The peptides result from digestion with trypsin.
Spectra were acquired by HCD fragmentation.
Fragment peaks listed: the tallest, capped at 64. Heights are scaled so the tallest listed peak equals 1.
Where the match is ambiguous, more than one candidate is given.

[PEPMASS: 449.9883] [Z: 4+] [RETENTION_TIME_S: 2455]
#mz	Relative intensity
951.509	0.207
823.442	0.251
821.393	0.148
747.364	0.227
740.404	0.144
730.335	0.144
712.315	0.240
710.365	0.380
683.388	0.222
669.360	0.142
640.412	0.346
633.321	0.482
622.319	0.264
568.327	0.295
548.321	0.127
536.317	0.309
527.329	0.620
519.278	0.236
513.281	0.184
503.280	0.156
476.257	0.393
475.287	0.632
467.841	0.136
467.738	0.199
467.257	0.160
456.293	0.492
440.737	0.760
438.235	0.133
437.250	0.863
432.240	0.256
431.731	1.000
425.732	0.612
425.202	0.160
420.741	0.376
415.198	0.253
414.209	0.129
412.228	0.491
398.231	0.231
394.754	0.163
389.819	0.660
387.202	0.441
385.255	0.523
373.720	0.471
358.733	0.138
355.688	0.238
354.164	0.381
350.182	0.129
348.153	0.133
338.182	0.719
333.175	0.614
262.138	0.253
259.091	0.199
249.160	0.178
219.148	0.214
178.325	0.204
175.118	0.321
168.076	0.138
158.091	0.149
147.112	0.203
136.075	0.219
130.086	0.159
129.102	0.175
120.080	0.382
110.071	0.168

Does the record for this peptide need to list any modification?
No, none.

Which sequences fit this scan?
KAHLMEIQVNGGSVADK 0.99

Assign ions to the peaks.
y1+ (147.11); y2+ (262.14); y3+ (333.18); y4+ (432.24); y5+ (519.28); y7+ (633.32); y8+ (747.36); b6+ (710.37); b6++ (355.69); b7+ (823.44); b7++ (412.23); b8+ (951.51); b8++ (476.26); y1-H2O+ (129.10); y1-NH3+ (130.09); y8-NH3+ (730.34); y9-NH3++ (415.20); b8-H2O++ (467.26); b8-NH3++ (467.74); immonium H (110.07)